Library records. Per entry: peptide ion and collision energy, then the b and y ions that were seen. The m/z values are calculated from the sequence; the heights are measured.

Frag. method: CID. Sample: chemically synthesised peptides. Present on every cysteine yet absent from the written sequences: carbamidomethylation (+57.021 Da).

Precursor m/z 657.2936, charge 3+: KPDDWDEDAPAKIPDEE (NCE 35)
  226.155 0.01 <b2>
  277.103 0.01 <y2>
  321.648 0.01 <b5++>
  341.182 0.01 <b3>
  365.685 0.01 <y6++>
  379.161 0.01 <b6++>
  392.130 0.01 <y3>
  401.203 0.01 <y7++>
  443.682 0.01 <b7++>
  449.729 1.00 <y8++>
  456.209 0.01 <b4>
  485.248 0.07 <y9++>
  489.183 0.29 <y4>
  501.196 0.05 <b8++>
  536.715 0.29 <b9++>
  542.761 0.01 <y10++>
  585.241 0.05 <b10++>
  602.267 0.07 <y5>
  607.283 0.01 <y11++>
  620.759 0.03 <b11++>
  642.288 0.01 <b5>
  664.796 0.01 <y12++>
  684.807 0.16 <b12++>
  730.362 0.05 <y6>
  741.349 0.46 <b13++>
  757.315 0.01 <b6>
  789.875 0.01 <b14++>
  801.399 0.06 <y7>
  815.349 0.01 <y14++>
  847.389 0.11 <b15++>
  872.863 0.01 <y15++>
  886.358 0.03 <b7>
  898.452 0.49 <y8>
  911.910 0.41 <b16++>
  921.389 0.01 <y16++>
  969.489 0.01 <y9>
  1001.385 0.05 <b8>
  1072.422 0.35 <b9>
  1084.516 0.01 <y10>
  1169.475 0.01 <b10>
  1240.512 0.01 <b11>
  1368.607 0.01 <b12>

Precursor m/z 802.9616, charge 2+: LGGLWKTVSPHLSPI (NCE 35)
  229.155 0.02 <y2>
  316.187 0.09 <y3>
  341.218 0.07 <b4>
  375.711 0.01 <y7++>
  425.245 0.04 <y8++>
  428.258 0.11 <b8++>
  429.271 0.13 <y4>
  527.298 0.13 <b5>
  566.330 0.16 <y5>
  588.830 0.15 <b11++>
  645.372 0.28 <b12++>
  655.393 0.22 <b6>
  663.382 0.28 <y6>
  688.888 1.00 <b13++>
  717.909 0.09 <y13++>
  737.414 0.57 <b14++>
  746.420 0.76 <y14++>
  750.414 0.24 <y7>
  756.440 0.20 <b7>
  849.483 0.03 <y8>
  855.509 0.18 <b8>
  942.541 0.24 <b9>
  950.531 0.14 <y9>
  1039.594 0.07 <b10>
  1078.625 0.12 <y10>
  1176.652 0.08 <b11>
  1264.705 0.08 <y11>
  1289.736 0.17 <b12>
  1376.769 0.31 <b13>
  1377.789 0.10 <y12>

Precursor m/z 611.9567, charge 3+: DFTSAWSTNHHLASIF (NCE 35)
  166.086 0.01 <y1>
  263.103 0.09 <b2>
  279.170 0.02 <y2>
  344.195 0.01 <y6++>
  364.150 0.03 <b3>
  366.202 0.01 <y3>
  437.239 0.01 <y4>
  451.182 0.01 <b4>
  469.746 0.01 <y8++>
  520.270 0.07 <y9++>
  522.219 0.09 <b5>
  550.324 0.05 <y5>
  574.244 0.07 <b10++>
  642.773 0.01 <b11++>
  656.825 0.07 <y11++>
  687.382 0.03 <y6>
  692.344 0.08 <y12++>
  699.315 0.02 <b12++>
  708.299 0.03 <b6>
  734.834 0.05 <b13++>
  735.860 0.24 <y13++>
  778.350 0.08 <b14++>
  786.384 1.00 <y14++>
  795.331 0.03 <b7>
  824.441 0.03 <y7>
  834.892 0.94 <b15++>
  859.918 0.01 <y15++>
  896.378 0.02 <b8>
  938.484 0.01 <y8>
  1010.421 0.01 <b9>
  1039.532 0.01 <y9>
  1126.564 0.01 <y10>
  1147.480 0.01 <b10>

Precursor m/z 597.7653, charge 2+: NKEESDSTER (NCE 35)
  175.119 0.10 <y1>
  243.145 0.27 <b2>
  304.138 0.04 <y5++>
  304.162 0.04 <y2>
  352.148 0.06 <b6++>
  372.188 0.26 <b3>
  405.209 0.07 <y3>
  412.175 0.08 <y7++>
  446.188 0.09 <b8++>
  476.696 0.10 <y8++>
  492.241 0.60 <y4>
  501.230 0.25 <b4>
  510.709 0.24 <b9++>
  607.268 0.17 <y5>
  694.300 0.64 <y6>
  703.289 0.24 <b6>
  790.321 0.16 <b7>
  823.343 0.81 <y7>
  891.369 0.04 <b8>
  952.385 1.00 <y8>
  1020.412 0.20 <b9>
  1080.480 0.02 <y9>

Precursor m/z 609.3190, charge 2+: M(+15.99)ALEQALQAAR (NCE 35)
  175.119 0.06 <y1>
  219.080 0.20 <b2>
  246.156 0.16 <y2>
  315.190 0.01 <y6++>
  317.193 0.42 <y3>
  332.164 0.43 <b3>
  379.219 0.01 <y7++>
  445.252 0.64 <y4>
  461.206 0.27 <b4>
  500.283 0.07 <y9++>
  535.801 0.03 <y10++>
  558.336 0.51 <y5>
  589.265 0.15 <b5>
  629.373 0.55 <y6>
  660.302 0.20 <b6>
  757.432 0.74 <y7>
  773.386 0.29 <b7>
  886.474 1.00 <y8>
  901.445 0.28 <b8>
  972.482 0.17 <b9>
  999.558 0.38 <y9>
  1043.519 0.26 <b10>
  1070.595 0.04 <y10>

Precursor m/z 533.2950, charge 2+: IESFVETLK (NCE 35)
  243.134 0.30 <b2>
  260.197 0.01 <y2>
  295.181 0.01 <y5++>
  330.166 0.03 <b3>
  361.245 0.02 <y3>
  412.232 0.01 <y7++>
  476.753 0.01 <y8++>
  477.234 0.02 <b4>
  490.287 0.05 <y4>
  576.303 0.02 <b5>
  589.356 0.06 <y5>
  705.345 0.01 <b6>
  736.424 0.07 <y6>
  806.393 0.02 <b7>
  823.456 1.00 <y7>
  919.477 0.01 <b8>
  952.499 0.07 <y8>

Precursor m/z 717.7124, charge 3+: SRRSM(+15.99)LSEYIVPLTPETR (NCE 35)
  203.108 0.01 <y3++>
  244.140 0.04 <b2>
  276.167 0.32 <y2>
  302.158 0.02 <y5++>
  374.200 0.04 <b6++>
  400.242 0.03 <b3>
  405.209 0.02 <y3>
  407.227 0.08 <y7++>
  482.237 0.13 <b8++>
  487.274 0.02 <b4>
  502.262 0.09 <y4>
  513.303 0.03 <y9++>
  563.769 0.08 <b9++>
  603.310 0.26 <y5>
  620.311 0.25 <b10++>
  634.309 0.04 <b5>
  659.356 0.06 <y11++>
  669.845 0.52 <b11++>
  702.872 0.33 <y12++>
  747.393 0.01 <b6>
  759.414 0.03 <y13++>
  813.446 0.77 <y7>
  825.438 0.09 <b14++>
  832.932 0.04 <y14++>
  834.425 0.04 <b7>
  876.448 0.02 <y15++>
  912.515 0.14 <y8>
  938.485 1.00 <b16++>
  954.498 0.06 <y16++>
  963.468 0.04 <b8>
  989.009 0.05 <b17++>
  1025.599 0.06 <y9>
  1032.549 0.03 <y17++>
  1126.531 0.05 <b9>
  1188.662 0.09 <y10>
  1239.615 0.01 <b10>
  1317.705 0.01 <y11>
  1338.683 0.02 <b11>
  1404.737 0.01 <y12>
  1548.820 0.01 <b13>

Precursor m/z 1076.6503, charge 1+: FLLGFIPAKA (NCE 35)
  374.244 0.05 <b3>
  386.240 1.00 <y4>
  431.265 0.10 <b4>
  499.324 0.39 <y5>
  578.334 0.83 <b5>
  646.392 0.24 <y6>
  691.418 0.49 <b6>
  703.414 0.10 <y7>
  788.471 0.01 <b7>
  816.498 0.17 <y8>
  859.508 0.11 <b8>
  929.582 0.02 <y9>
  987.603 0.05 <b9>

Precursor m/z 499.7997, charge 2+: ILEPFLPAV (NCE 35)
  189.123 0.01 <y2>
  227.175 0.06 <b2>
  286.176 0.75 <y3>
  356.218 0.16 <b3>
  399.260 0.07 <y4>
  453.271 0.01 <b4>
  546.329 0.01 <y5>
  600.339 0.06 <b5>
  643.381 0.27 <y6>
  713.423 1.00 <b6>
  772.424 0.04 <y7>
  810.476 0.01 <b7>
  881.513 0.12 <b8>
  885.508 0.01 <y8>